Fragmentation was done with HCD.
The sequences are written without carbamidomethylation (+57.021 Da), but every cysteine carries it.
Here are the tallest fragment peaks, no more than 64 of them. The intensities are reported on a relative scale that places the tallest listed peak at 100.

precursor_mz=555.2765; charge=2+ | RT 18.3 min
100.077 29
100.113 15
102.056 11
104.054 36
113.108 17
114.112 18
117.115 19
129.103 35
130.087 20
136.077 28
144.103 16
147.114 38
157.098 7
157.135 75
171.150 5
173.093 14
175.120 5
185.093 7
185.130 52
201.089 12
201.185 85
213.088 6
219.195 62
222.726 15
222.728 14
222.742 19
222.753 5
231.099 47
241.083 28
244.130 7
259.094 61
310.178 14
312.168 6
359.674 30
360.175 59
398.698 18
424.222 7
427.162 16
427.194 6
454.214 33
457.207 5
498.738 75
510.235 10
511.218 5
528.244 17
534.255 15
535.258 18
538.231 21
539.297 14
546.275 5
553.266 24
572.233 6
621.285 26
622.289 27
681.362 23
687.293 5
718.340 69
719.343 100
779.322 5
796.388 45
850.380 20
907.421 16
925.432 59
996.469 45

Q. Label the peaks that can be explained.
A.
- y1 +K, 147.114
- y2 +Y, 310.178
- y3 +N, 424.222
- y4 +E, 553.266
- y5 +K, 681.362
- y6 +D, 796.388
- y6²⁺, 398.698
- y7 +E, 925.432
- y8 +A, 996.469
- y8²⁺, 498.738
- b2 +LA, 185.130
- y1-H2O, 129.103
- y1-NH3, 130.087
- y4-H2O, 535.258
- y7-H2O, 907.421
- y7-H2O²⁺, 454.214
- a2, 157.135
- precursor-H2O²⁺, 546.275
- Imm-E, 102.056
- Imm-Y, 136.077

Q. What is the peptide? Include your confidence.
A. LAEDKENYK, confident, 99%